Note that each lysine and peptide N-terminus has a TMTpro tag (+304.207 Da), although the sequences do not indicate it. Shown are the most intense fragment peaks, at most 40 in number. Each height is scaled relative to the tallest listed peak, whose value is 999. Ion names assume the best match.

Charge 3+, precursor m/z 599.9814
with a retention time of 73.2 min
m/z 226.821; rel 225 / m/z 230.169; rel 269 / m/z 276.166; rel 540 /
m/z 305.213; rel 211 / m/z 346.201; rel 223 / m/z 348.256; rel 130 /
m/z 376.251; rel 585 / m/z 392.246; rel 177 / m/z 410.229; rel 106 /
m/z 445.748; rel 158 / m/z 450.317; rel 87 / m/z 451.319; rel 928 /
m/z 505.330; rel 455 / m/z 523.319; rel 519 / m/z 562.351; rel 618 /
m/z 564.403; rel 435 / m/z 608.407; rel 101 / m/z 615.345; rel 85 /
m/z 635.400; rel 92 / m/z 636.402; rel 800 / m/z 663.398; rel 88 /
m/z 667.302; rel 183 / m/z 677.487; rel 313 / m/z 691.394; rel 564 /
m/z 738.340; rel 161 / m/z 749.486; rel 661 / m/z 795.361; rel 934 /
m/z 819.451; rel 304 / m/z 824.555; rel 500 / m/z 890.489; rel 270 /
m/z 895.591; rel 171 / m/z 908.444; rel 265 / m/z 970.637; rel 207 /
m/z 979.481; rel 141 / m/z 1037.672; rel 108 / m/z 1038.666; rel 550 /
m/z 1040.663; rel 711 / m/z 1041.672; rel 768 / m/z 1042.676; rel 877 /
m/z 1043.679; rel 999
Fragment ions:
y2 +TR: 276.166
y5 +FED: 667.302
y6 +A: 738.340
y7 +G: 795.361
y8 +L: 908.444
y9 +A: 979.481
b1 +S: 392.246
b2 +L: 505.330
b3 +G: 562.351
b4 +E: 691.394
b5 +Q: 819.451
b6 +A: 890.489
a4: 663.398
cleaved tag: 305.213
Top candidate: SLGEQALGAFEDTR
Confidence: confident, 99%
Calculated monoisotopic mass: 1796.9229 Da | Error: -0.3 ppm | Backbone bonds with an ion: 10 of 13 | Measured neutral mass: 1796.922 Da | Order taken from the database: F10-D12, T13-R14

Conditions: Enzymatic digestion was performed using trypsin. Measured on Orbitrap Fusion Lumos.